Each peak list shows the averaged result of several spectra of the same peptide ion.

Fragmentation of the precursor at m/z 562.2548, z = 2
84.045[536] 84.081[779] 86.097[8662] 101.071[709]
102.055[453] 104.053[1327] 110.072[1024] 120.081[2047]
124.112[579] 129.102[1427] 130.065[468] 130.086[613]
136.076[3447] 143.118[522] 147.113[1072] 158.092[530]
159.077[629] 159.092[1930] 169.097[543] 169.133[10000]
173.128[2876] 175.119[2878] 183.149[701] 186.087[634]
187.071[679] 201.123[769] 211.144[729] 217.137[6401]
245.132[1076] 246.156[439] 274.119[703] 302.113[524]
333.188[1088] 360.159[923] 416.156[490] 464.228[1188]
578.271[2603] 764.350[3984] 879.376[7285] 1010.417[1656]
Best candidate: LMDWNMSAR
How sure: very strong, 99%
Lower-ranked matches: n/a
Mods: none | Formula: C47H74N14O14S2 | Monoisotopic mass: 1122.4950 Da | Share of listed intensity explained: 59% | Cleavages seen: 8 of 8 | Source protein: Oxidoreductase YdhF (ydhF, P76187) | Residues: 24-32 | Order taken from the database: none
Fragment matches: y1 175.119, y2 246.156, y3 333.188, y4 464.228, y5 578.271, y6 764.350, y7 879.376, y8 1010.417, b2 245.132, b3 360.159, y1-NH3 158.092, a2 217.137, internal SA 159.077, internal DW-CO 274.119, internal DW 302.113, internal DWN 416.156, immonium L/I 86.097, immonium M 104.053, immonium W 159.092

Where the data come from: Biological source: Escherichia coli. Fragmented by HCD.